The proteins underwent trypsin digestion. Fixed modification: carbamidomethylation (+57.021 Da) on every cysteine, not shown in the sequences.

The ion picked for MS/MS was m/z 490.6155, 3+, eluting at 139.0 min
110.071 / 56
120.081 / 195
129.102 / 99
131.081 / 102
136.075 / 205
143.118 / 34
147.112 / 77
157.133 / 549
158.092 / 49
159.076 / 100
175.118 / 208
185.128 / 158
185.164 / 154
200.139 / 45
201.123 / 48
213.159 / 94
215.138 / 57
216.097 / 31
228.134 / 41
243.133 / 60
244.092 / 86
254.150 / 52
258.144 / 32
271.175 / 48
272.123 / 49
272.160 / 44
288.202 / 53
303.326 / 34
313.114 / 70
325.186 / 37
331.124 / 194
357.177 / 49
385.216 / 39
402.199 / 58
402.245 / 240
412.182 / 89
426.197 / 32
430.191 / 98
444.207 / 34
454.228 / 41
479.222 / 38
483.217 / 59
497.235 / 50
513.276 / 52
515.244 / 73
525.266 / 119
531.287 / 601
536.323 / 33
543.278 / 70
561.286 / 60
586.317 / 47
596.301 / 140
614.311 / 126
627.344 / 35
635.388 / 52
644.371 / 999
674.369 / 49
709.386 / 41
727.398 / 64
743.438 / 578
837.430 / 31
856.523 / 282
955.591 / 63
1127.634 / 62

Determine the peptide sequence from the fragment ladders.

Precursor at m/z 490.6155 and 3+, hence neutral mass 1468.825 Da.

Series: y; read from: C-terminus; start: water plus a proton (19.018):
y1 175.118: +156.100 = R
y2 288.202: +113.084 = L/I
y3 402.245: +114.043 = N
y4 531.287: +129.042 = E
y5 644.371: +113.084 = L/I
y6 743.438: +99.067 = V
y7 856.523: +113.085 = L/I
y8 955.591: +99.068 = V
y10 1127.634: +172.043 = tentatively D + G, order unknown
Remaining mass between the last y ion and MH+: 342.20 = tentatively R + W, order unknown

From a start of one proton (1.007), the b ions read from the N-terminal end:
b2 185.128: +184.121 = tentatively A + L/I, order unknown
b3 272.160: +87.032 = S
b? 515.244: +243.084 = tentatively D + Q, or E + N, or G + W, order unknown
b? 614.311: +99.067 = V
b? 727.398: +113.087 = L/I

b 272.160 plus y 1127.634 differs from the neutral mass plus two protons by 71.05 = A

These steps get as far as <gap 184.121>SA<gap 172.043>VLVLENLR, leaving the gaps open. L is written for L/I.

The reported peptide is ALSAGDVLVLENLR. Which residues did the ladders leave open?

184.121 = AL (calculated 184.121)
172.043 = GD (calculated 172.048)
Its calculated mass is 1468.825 Da, and the precursor gives 1468.825.

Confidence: 99%
Assignments: 175.118 (y1), 288.202 (y2), 402.245 (y3), 531.287 (y4), 644.371 (y5), 743.438 (y6), 856.523 (y7), 955.591 (y8), 1127.634 (y10), 185.128 (b2), 272.160 (b3), 515.244 (b6), 614.311 (b7), 727.398 (b8), 158.092 (y1-NH3), 271.175 (y2-NH3), 385.216 (y3-NH3), 513.276 (y4-H2O), 627.344 (y5-NH3), 254.150 (b3-H2O), 325.186 (b4-H2O), 497.235 (b6-H2O), 596.301 (b7-H2O), 709.386 (b8-H2O), 157.133 (a2), 586.317 (a7), 131.081 (internal SA-CO), 159.076 (internal SA), 185.164 (internal VL-CO), 200.139 (internal NL-CO), 201.123 (internal LS), 213.159 (internal VL), 215.138 (internal LE-CO), 216.097 (internal SAG), 228.134 (internal NL), 243.133 (internal LE), 244.092 (internal EN), 272.123 (internal GDV), 331.124 (internal SAGD), 357.177 (internal LEN)